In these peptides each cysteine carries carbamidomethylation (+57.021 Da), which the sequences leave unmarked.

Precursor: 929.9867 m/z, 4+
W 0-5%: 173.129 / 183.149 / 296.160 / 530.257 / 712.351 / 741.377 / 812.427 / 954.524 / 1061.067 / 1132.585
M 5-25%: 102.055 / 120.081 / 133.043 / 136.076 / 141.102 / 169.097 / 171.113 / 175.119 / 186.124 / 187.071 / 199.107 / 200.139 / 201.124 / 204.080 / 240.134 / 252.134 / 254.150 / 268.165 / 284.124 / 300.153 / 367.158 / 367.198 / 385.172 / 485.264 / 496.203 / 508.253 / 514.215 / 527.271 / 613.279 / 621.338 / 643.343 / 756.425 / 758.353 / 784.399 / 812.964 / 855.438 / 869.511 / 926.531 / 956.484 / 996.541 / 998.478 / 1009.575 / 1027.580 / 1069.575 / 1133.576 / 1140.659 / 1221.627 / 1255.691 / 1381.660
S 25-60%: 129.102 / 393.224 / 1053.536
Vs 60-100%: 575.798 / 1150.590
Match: KQSLGELIGTLN[Deamidated]AAKVPADTEVVCAPPTAYIDFAR
Match probability: 99%
Competing matches: nothing close
Modifications: deamidation on N12
Molecular formula: C165H266N42O53S
Precursor mass error: +1.2 ppm
Explained intensity: 86%
Cleavages seen: 22 of 34
Taxon: Homo sapiens
Fragment annotation: Imm-E at 102.055, b2-H2O++ at 120.081, Imm-C(cam) at 133.043, Imm-Y at 136.076, internal-PA-CO at 141.102, internal-PA at 169.097, internal-LG at 171.113, internal-SL-CO at 173.129, y1+ at 175.119, internal-GE at 187.071, internal-PT at 199.107, internal-AK at 200.139, internal-SL at 201.124, b2-NH3+ at 240.134, internal-VPA at 268.165, internal-PAD at 284.124, internal-PPT at 296.160, internal-LGE at 300.153, internal-APPT at 367.198, internal-PADT at 385.172, y3+ at 393.224, y4+ at 508.253, internal-PADTE at 514.215, y9++ at 527.271, y10++ at 575.798, internal-PADTEV at 613.279, y5+ at 621.338, b6+ at 643.343, b7+ at 756.425, y6+ at 784.399, b16++ at 812.964, y7+ at 855.438, b8+ at 869.511, b9+ at 926.531, b19++ at 954.524, y8+ at 956.484, b20-NH3++ at 996.541, y18++ at 998.478, b10-H2O+ at 1009.575, b10+ at 1027.580, y9+ at 1053.536, b21-NH3++ at 1061.067, b21++ at 1069.575, y10-H2O+ at 1132.585, b11+ at 1140.659, y10+ at 1150.590, y11+ at 1221.627, b12+ at 1255.691, y12+ at 1381.660

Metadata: Organism(s): Homo sapiens. Sample conditions: strain: HUVEC (primary human umbilical vein endothelial cells); material: endothelial cells; treatment: interleukin 1-beta; extract: cytoplasmic fraction; method: Q Exactive, data-dependent acquisition, label-free. Protease: trypsin. Fragmentation mode: HCD.